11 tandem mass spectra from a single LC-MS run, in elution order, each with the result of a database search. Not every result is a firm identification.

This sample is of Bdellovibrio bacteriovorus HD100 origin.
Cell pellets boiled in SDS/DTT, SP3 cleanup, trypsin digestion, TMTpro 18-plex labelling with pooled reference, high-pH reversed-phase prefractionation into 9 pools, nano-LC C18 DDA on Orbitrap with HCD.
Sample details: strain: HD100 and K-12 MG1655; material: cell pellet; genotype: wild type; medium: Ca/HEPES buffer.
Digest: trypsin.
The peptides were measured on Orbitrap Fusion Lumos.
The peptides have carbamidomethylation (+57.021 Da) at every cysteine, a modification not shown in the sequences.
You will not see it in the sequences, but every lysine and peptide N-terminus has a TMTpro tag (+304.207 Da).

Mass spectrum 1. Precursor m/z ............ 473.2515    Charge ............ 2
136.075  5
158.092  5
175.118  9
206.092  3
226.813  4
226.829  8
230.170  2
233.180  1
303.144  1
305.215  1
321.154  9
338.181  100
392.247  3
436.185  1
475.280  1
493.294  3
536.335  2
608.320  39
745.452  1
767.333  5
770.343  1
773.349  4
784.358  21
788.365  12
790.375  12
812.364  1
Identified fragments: none
Assignment: not identified

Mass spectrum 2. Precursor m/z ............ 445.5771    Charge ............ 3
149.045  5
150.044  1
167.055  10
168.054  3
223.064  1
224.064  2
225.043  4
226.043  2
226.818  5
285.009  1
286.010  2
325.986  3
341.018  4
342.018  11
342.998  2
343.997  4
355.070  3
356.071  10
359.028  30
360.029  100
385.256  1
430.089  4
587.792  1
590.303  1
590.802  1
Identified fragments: 385.256 = y3
Assignment: RACEEPIR
Conf.: 40%

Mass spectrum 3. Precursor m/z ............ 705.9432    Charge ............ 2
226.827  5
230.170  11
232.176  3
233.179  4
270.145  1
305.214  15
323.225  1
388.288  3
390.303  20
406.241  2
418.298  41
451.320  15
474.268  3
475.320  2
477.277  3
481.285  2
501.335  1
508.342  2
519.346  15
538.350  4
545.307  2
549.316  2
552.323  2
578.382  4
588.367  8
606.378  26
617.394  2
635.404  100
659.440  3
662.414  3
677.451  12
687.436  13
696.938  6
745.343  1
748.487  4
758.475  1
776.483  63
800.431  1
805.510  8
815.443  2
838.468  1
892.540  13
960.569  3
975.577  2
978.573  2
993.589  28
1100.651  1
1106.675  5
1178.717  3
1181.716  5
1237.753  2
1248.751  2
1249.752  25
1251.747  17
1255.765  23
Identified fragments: 451.320 = y1 | 538.350 = y2 | 635.404 = y3 | 805.510 = y5 | 892.540 = y6 | 993.589 = y7 | 418.298 = b1 | 519.346 = b2 | 606.378 = b3 | 776.483 = b5 | 960.569 = b7 | 617.394 = y3-H2O | 975.577 = y7-H2O | 501.335 = b2-H2O | 588.367 = b3-H2O | 687.436 = b4-H2O | 758.475 = b5-H2O | 390.303 = a1 | 578.382 = a3 | 748.487 = a5 | 696.938 = precursor-H2O++ | 305.214 = whole tag
Assignment: ITSVAPSK
Conf.: 95%

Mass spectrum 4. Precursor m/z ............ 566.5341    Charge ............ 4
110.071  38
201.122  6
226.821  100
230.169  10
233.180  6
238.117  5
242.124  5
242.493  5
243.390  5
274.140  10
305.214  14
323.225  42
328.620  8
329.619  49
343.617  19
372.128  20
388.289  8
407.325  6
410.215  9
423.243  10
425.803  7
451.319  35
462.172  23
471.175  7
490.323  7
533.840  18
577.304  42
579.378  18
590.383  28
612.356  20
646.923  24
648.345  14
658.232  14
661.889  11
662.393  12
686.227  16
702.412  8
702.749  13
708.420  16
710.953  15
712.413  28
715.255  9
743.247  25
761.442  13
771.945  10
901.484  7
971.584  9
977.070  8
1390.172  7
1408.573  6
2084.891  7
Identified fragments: none
Assignment: unidentified

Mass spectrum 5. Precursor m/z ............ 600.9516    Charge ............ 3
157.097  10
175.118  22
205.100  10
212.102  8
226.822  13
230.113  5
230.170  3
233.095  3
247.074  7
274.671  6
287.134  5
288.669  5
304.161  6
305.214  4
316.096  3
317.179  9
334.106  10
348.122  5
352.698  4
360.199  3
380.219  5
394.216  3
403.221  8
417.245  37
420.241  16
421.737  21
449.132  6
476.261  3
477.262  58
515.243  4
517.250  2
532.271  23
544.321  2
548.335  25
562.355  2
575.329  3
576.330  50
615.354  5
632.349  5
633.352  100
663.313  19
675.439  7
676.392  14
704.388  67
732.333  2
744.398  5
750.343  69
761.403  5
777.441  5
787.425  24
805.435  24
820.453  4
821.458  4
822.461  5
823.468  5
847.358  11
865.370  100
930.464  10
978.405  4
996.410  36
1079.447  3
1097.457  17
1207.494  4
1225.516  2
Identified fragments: 175.118 = y1 | 304.161 = y2 | 417.245 = y3 | 532.271 = y4 | 663.313 = y5 | 750.343 = y6 | 865.370 = y7 | 996.410 = y8 | 1097.457 = y9 | 1225.516 = y11 | 420.241 = b1 | 477.262 = b2 | 576.330 = b3 | 633.352 = b4 | 704.388 = b5 | 805.435 = b6 | 287.134 = y2-NH3 | 515.243 = y4-NH3 | 732.333 = y6-H2O | 847.358 = y7-H2O | 978.405 = y8-H2O | 1079.447 = y9-H2O | 1207.494 = y11-H2O | 787.425 = b6-H2O | 548.335 = a3 | 676.392 = a5 | 777.441 = a6 | 157.097 = int. GV | 205.100 = int. TM-CO | 212.102 = int. GAT-H2O | 230.113 = int. GAT | 233.095 = int. TM | 247.074 = int. MD | 316.096 = int. MDS-H2O | 334.106 = int. MDS | 348.122 = int. TMD | 449.132 = int. DSMD | 305.214 = whole tag
Assignment: DGVGATMDSMDLER
Conf.: 99%

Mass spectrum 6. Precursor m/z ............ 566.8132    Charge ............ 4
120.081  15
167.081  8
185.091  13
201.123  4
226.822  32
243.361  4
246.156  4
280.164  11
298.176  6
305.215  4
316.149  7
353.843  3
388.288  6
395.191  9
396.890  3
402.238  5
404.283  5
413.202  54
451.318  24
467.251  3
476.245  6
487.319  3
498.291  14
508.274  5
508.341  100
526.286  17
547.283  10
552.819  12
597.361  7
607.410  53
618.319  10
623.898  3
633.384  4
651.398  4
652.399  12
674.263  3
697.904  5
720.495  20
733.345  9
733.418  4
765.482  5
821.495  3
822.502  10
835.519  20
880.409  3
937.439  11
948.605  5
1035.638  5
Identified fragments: none
Assignment: none found

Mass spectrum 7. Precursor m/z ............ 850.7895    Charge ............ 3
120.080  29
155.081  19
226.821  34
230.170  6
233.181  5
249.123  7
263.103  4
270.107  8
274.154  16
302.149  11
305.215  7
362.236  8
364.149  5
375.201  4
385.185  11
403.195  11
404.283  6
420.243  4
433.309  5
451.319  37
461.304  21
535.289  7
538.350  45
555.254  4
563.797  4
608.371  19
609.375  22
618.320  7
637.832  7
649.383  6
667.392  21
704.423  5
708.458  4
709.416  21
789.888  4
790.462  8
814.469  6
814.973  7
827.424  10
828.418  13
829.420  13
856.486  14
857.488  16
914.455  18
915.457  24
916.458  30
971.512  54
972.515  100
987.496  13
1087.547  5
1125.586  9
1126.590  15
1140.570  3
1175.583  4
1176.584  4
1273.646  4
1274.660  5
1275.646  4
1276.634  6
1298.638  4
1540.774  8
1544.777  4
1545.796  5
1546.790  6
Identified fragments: none
Assignment: no reliable match

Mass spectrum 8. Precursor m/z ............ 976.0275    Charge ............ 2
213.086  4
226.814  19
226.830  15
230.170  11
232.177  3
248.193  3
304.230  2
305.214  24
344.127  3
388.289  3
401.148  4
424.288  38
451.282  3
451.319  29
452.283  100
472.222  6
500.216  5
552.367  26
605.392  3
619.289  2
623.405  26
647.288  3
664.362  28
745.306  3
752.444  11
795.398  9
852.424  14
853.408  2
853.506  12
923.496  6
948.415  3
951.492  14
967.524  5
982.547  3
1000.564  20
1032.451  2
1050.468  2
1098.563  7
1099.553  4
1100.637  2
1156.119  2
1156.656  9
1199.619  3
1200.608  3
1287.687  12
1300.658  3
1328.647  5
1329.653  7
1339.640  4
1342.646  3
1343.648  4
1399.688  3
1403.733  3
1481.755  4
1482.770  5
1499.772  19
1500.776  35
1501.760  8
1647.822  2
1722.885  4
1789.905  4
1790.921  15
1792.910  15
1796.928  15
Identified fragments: 451.319 = y1 | 552.367 = y2 | 623.405 = y3 | 752.444 = y4 | 1000.564 = y6 | 1156.656 = y8 | 1287.687 = y9 | 1499.772 = y11 | 452.283 = b1 | 664.362 = b3 | 795.398 = b4 | 852.424 = b5 | 951.492 = b6 | 1098.563 = b7 | 1199.619 = b8 | 1328.647 = b9 | 1399.688 = b10 | 605.392 = y3-H2O | 982.547 = y6-H2O | 1481.755 = y11-H2O | 424.288 = a1 | 923.496 = a6 | 1300.658 = a9 | 967.524 = precursor-NH3++ | 213.086 = int. PD | 344.127 = int. PDM | 401.148 = int. PDMG | 500.216 = int. PDMGV | 647.288 = int. PDMGVF | 305.214 = whole tag | 1329.653 = b9 isotope | 1482.770 = y11-H2O isotope | 1500.776 = y11 isotope
Assignment: FPDMGVFTEATK
Conf.: 99%

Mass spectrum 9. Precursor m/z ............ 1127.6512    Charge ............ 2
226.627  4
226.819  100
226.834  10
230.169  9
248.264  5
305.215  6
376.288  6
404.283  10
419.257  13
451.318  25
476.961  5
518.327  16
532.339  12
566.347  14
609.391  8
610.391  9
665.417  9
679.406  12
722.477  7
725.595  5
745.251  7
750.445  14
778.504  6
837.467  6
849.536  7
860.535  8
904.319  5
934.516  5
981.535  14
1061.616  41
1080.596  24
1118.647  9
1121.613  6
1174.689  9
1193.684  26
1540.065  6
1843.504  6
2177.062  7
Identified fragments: 451.318 = y1 | 566.347 = y2 | 665.417 = y3 | 778.504 = y4 | 849.536 = y5 | 1061.616 = y7 | 1174.689 = y8 | 419.257 = b1 | 532.339 = b2 | 679.406 = b3 | 750.445 = b4 | 837.467 = b5 | 981.535 = b7 | 1080.596 = b8 | 1193.684 = b9 | 1118.647 = precursor-H2O++ | 305.215 = whole tag
Assignment: NIFASSGVIPDALVDK
Conf.: 99%

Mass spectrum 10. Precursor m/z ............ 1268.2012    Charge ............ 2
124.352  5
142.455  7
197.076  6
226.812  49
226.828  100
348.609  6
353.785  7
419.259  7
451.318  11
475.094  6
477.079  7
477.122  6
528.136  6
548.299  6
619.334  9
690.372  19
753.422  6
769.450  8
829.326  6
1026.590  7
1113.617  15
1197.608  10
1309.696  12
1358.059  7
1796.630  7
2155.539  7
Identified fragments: 451.318 = y1 | 769.450 = y4 | 1026.590 = y7 | 1113.617 = y8 | 419.259 = b1 | 548.299 = b2 | 619.334 = b3 | 690.372 = b4 | 1309.696 = b9
Assignment: NEAALTEYLLSSGLGNFK
Conf.: 99%

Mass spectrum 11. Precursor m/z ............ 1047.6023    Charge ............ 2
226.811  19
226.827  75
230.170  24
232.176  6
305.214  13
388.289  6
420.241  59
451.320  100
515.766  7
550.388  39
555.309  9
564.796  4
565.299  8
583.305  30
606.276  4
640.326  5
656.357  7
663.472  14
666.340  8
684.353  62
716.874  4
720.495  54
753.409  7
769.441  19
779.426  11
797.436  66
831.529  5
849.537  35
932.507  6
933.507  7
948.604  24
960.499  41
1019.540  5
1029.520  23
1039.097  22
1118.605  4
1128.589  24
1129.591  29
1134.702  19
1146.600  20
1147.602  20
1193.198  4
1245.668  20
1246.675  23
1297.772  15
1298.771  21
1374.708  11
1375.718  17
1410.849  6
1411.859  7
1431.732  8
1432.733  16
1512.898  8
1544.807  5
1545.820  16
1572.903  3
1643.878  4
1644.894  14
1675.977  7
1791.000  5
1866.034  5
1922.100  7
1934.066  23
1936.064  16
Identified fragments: 451.320 = y1 | 550.388 = y2 | 663.472 = y3 | 720.495 = y4 | 849.537 = y5 | 948.604 = y6 | 1134.702 = y8 | 1297.772 = y9 | 1410.849 = y10 | 420.241 = b1 | 583.305 = b2 | 684.353 = b3 | 797.436 = b4 | 960.499 = b5 | 1146.600 = b7 | 1245.668 = b8 | 1374.708 = b9 | 1431.732 = b10 | 1544.807 = b11 | 1643.878 = b12 | 831.529 = y5-H2O | 565.299 = b2-H2O | 666.340 = b3-H2O | 779.426 = b4-H2O | 1029.520 = b6-H2O | 1128.589 = b7-H2O | 555.309 = a2 | 656.357 = a3 | 769.441 = a4 | 932.507 = a5 | 1118.605 = a7 | 1039.097 = precursor-NH3++ | 305.214 = whole tag | 1129.591 = b7-H2O isotope | 1147.602 = b7 isotope | 1246.675 = b8 isotope | 1298.771 = y9 isotope | 1375.718 = b9 isotope | 1411.859 = y10 isotope
Assignment: DYTIYSVVEGLVK
Conf.: 99%